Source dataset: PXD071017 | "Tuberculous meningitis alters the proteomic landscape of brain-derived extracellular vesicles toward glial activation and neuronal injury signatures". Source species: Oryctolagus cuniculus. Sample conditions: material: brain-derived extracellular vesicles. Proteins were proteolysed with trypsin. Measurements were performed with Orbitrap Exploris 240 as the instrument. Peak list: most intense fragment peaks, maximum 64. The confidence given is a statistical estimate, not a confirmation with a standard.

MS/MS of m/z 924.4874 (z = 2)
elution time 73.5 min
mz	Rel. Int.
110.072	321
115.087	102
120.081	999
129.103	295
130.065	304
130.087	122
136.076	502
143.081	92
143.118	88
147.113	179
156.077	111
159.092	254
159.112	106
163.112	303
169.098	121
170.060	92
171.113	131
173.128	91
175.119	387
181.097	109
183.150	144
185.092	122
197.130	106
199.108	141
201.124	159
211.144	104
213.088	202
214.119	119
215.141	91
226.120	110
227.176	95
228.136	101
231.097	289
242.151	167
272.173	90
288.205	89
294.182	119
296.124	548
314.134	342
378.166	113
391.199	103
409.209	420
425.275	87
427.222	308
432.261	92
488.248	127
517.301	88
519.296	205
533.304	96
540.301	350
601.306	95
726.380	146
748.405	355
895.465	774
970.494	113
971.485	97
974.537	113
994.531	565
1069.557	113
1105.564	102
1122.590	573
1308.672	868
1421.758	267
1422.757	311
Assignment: DPTLLWQVFGSATGVTR
Match probability: 0.99
Alternative assignments: -
Molecular formula: C84H130N22O25
Calculated mass: 1846.9577 Da
Explained intensity: 65%
Source protein: Calcium voltage-gated channel auxiliary subunit alpha2delta 2 (CACNA2D2, G1TWP7)
Taxon: Oryctolagus cuniculus
Neutral mass: 1846.960 Da
Order not shown by the fragments: D1-P2, G10-A12, G14-T16
Fragment ions: y1+ (175.119); y4+ (432.261); y5+ (533.304); y8+ (748.405); y9+ (895.465); y10+ (994.531); y11+ (1122.590); y12+ (1308.672); y13+ (1421.758); b2+ (213.088); b3+ (314.134); b4+ (427.222); b5+ (540.301); b6+ (726.380); y11-NH3+ (1105.564); b3-H2O+ (296.124); b4-H2O+ (409.209); a2+ (185.092); internal PT-CO (171.113); internal VT-CO (173.128); internal PT-H2O (181.097); internal TL-H2O (197.130); internal PT (199.108); internal VT (201.124); internal TL (215.141); internal LL (227.176); internal QV (228.136); internal VFGS (391.199); internal PTLL (425.275); F immonium (120.081); W immonium (159.092); y13+ 13C (1422.757)